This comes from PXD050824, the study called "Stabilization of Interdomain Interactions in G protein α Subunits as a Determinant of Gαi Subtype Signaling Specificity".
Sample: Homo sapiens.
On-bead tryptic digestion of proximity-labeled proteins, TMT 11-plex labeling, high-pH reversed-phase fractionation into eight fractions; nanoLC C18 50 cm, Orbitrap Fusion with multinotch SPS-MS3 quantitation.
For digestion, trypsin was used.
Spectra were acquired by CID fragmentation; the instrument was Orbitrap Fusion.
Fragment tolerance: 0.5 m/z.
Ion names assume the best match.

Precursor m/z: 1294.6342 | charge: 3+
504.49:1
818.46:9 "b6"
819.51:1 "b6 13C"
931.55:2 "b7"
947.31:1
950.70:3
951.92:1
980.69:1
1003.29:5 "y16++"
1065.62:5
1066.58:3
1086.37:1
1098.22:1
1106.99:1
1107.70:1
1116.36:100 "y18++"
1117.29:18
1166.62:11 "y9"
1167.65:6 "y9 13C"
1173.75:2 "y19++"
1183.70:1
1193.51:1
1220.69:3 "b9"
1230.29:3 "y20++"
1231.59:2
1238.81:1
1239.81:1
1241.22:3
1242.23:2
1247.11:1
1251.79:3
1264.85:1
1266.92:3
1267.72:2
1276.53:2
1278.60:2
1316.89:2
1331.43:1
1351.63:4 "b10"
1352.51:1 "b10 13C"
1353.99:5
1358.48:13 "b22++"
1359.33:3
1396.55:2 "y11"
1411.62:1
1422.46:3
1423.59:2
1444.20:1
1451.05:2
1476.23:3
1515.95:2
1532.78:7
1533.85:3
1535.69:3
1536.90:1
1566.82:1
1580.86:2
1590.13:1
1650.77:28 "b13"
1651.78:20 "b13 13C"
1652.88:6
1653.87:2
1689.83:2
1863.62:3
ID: [TMT6plex]-GEASEDLC[Carbamidomethyl]EMALDPELLLLRDDGEEEFAGAK[TMT6plex] via the M+1 peak [favoured, 75%]
Measured neutral mass: 3880.881 Da (M+1 peak)